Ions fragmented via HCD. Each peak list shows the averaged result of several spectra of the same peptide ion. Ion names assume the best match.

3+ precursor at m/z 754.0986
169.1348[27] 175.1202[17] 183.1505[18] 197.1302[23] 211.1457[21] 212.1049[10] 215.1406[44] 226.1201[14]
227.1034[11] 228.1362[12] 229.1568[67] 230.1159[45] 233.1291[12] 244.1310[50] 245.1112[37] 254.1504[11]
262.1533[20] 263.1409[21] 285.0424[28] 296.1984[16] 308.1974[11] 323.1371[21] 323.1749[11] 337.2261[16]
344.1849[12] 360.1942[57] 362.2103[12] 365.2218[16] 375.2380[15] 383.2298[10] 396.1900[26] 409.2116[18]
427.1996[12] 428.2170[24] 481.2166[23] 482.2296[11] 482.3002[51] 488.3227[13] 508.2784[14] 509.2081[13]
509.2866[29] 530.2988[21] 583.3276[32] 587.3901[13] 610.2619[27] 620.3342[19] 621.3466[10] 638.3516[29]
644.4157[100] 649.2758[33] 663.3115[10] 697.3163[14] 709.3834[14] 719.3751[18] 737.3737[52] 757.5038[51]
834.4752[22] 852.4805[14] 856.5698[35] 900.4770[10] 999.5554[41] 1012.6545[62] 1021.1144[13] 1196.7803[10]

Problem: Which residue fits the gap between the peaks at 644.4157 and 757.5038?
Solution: A gap of 113.0881 fits leucine or isoleucine (L/I), residue mass 113.0841.

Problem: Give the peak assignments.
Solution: 175.12 is y1 | 262.15 is y2 | 375.24 is y3 | 488.32 is y4 | 587.39 is y5 | 644.42 is y6 | 757.50 is y7 | 856.57 is y8 | 1012.65 is y10 | 1196.78 is y12 | 323.14 is b3 | 610.26 is b5 | 649.28 is b6-18 | 228.14 is internal GIG

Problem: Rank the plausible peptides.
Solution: E(pyro)NPWTGVGIGAAIGVVLGVLLSR
Est. probability: 0.99

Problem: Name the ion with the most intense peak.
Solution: It is y6 at m/z 644.4157: the last 6 residues (GVLLSR), charge 1+.

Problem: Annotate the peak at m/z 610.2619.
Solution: The signal at m/z 610.2619 is annotated b5: the first 5 residues (ENPWT), charge 1+.

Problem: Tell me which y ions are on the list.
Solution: y1, y2, y3, y4, y5, y6, y7, y8, y10 and y12.